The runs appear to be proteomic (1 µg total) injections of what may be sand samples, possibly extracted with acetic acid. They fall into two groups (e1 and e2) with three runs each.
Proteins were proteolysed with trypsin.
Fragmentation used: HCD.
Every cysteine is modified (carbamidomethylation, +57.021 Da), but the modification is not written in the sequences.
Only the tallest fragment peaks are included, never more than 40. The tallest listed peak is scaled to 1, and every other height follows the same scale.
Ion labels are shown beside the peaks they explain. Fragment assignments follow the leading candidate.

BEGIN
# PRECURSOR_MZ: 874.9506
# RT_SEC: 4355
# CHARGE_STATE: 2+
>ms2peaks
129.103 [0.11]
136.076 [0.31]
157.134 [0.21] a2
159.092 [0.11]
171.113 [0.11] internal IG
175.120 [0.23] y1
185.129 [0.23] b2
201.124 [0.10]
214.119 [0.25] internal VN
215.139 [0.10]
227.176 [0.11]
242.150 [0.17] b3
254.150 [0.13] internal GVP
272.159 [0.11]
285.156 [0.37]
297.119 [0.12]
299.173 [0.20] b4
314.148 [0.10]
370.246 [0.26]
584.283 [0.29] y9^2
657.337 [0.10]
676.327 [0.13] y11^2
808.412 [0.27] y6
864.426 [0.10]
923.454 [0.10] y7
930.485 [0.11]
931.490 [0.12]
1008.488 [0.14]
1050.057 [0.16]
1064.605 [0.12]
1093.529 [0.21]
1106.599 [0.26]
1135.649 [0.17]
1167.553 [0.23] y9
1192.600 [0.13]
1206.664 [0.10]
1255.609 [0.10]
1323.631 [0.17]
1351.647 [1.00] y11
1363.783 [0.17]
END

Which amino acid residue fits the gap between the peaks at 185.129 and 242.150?
The spacing of 57.021 matches glycine (G), whose residue mass is 57.021.

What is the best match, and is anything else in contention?
AIGGVPSPFDCFLVNR [strong]

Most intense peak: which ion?
m/z 1351.647 is labelled y11, which refers to the last 11 residues (PSPFDCFLVNR), charge 1+.

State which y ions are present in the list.
y1, y6, y7, y9 and y11.

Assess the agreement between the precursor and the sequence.
The expected m/z is 874.9431, making the error +8.6 ppm.

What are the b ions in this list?
b2, b3 and b4.